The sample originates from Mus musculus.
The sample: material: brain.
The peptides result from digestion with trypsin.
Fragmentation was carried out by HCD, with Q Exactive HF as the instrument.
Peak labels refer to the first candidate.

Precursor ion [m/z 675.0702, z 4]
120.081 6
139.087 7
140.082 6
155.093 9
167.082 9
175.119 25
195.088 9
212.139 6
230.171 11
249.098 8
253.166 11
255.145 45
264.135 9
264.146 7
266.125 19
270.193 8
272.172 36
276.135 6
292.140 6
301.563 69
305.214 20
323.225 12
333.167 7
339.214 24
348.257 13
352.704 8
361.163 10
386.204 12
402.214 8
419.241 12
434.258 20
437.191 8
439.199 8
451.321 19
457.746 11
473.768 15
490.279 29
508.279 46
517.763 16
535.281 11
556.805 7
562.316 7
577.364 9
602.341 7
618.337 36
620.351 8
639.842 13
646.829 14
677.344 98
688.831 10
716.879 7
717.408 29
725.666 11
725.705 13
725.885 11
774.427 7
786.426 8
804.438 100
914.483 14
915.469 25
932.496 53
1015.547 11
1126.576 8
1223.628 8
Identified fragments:
804.438	y7
677.344	b3
932.496	y8
508.279	b6-H3PO4(2+)
255.145	y2-NH3
618.337	y5
272.172	y2
490.279	y4
717.408	y6
915.469	y8-NH3
175.119	y1
434.258	b1
305.214	tag ion
266.125	internal HQ
473.768	b5(2+)
646.829	y12-H3PO4(2+)
914.483	y8-H2O
386.204	internal SVQA
419.241	y3
535.281	y9(2+)
457.746	y8-H2O(2+)
1015.547	b6-H3PO4
688.831	b9-H3PO4(2+)
195.088	internal GH
437.191	internal LRS(ph)
270.193	internal LR
1223.628	y11
402.214	y3-NH3
1126.576	y10
786.426	y7-H2O
556.805	b7-H3PO4(2+)
562.316	b2
120.081	immonium F
292.140	internal PGH
What it could be:
  (tmtpro)-EQDLRS(ph)PPS(ph)PGHQSVQAFPR (99%)
Modified residues: a TMTpro tag on the N-terminus, phosphorylation on S6 and phosphorylation on S9 | Calculated monoisotopic mass: 2696.2434 Da | Error: +3.1 ppm | Share of listed intensity explained: 68% | Observed mass: 2696.252 Da | Order taken from the database: L4-R5, S6-S9